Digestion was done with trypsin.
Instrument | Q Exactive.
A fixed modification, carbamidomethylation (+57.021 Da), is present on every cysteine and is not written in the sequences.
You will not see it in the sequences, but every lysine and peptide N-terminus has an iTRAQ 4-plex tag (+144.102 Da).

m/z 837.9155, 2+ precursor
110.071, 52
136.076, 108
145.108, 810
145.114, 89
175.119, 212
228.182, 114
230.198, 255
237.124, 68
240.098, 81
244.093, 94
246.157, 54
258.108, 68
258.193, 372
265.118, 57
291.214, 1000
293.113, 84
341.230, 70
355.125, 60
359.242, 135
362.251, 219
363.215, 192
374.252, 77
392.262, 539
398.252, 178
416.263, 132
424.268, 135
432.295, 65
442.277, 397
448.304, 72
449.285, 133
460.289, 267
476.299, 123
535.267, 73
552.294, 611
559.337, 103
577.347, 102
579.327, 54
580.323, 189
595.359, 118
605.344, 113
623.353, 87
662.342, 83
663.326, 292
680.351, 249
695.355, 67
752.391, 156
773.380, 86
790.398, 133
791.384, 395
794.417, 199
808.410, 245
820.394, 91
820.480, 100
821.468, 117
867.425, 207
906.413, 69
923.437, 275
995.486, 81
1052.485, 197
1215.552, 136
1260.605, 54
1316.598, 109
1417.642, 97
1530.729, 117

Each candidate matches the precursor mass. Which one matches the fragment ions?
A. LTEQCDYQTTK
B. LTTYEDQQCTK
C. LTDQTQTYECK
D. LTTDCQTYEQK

The answer is LTTYEDQQCTK, option B.

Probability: 99%
Peak labels: 291.214 = y1; 392.262 = y2; 552.294 = y3; 680.351 = y4; 808.410 = y5; 923.437 = y6; 1052.485 = y7; 1215.552 = y8; 1316.598 = y9; 1417.642 = y10; 258.193 = b1; 359.242 = b2; 460.289 = b3; 623.353 = b4; 752.391 = b5; 867.425 = b6; 995.486 = b7; 374.252 = y2-H2O; 535.267 = y3-NH3; 662.342 = y4-H2O; 663.326 = y4-NH3; 790.398 = y5-H2O; 791.384 = y5-NH3; 906.413 = y6-NH3; 341.230 = b2-H2O; 442.277 = b3-H2O; 605.344 = b4-H2O; 230.198 = a1; 432.295 = a3; 595.359 = a4; 237.124 = internal TY-CO; 244.093 = internal DQ; 265.118 = internal TY; 293.113 = internal YE; 136.076 = imm Y; 145.108 = cleaved tag